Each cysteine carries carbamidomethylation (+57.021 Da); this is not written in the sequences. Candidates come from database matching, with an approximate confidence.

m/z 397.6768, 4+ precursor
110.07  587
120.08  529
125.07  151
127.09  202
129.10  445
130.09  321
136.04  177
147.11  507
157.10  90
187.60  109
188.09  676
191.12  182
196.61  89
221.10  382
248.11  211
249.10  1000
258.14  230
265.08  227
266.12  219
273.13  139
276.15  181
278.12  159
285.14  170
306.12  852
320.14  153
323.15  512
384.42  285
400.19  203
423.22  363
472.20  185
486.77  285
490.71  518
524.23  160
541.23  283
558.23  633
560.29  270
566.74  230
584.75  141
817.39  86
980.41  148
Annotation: [(110.07, "imm H"), (120.08, "imm F"), (129.10, "y1-18"), (130.09, "y1-17"), (147.11, "y1"), (248.11, "b2-18"), (249.10, "b2-17"), (258.14, "y2-18"), (265.08, "int TM[Dioxidation]"), (266.12, "b2"), (276.15, "y2"), (285.14, "int HF"), (306.12, "b3-17"), (323.15, "b3"), (400.19, "y6-18(2+)"), (423.22, "y3"), (490.71, "y7(2+)"), (541.23, "y8(2+)"), (560.29, "y4"), (584.75, "y9(2+)"), (817.39, "y6"), (980.41, "y7")]
Assignment: QHGPSTM[Dioxidation]EQHFEK, strong
PTMs: dioxidation on M7
Formula: C66H98N20O24S
Theoretical neutral mass: 1586.6784 Da
Precursor error: -0.2 ppm
Intensity explained: 65%
Backbone bonds with an ion: 10 of 12
Residues whose order the peaks leave open: Q1-H2, E8-Q9

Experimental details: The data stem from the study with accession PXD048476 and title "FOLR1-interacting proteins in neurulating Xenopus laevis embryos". Sampled organism(s): Xenopus laevis. Stage 16 embryo lysates; FOLR1 immunoprecipitation with cross-linked protein G beads; short SDS-PAGE run; in-gel trypsin digestion; nanoLC C18 separation on Q Exactive Plus; top 15 HCD data-dependent acquisition; X! Tandem search. Proteolytic enzyme: trypsin.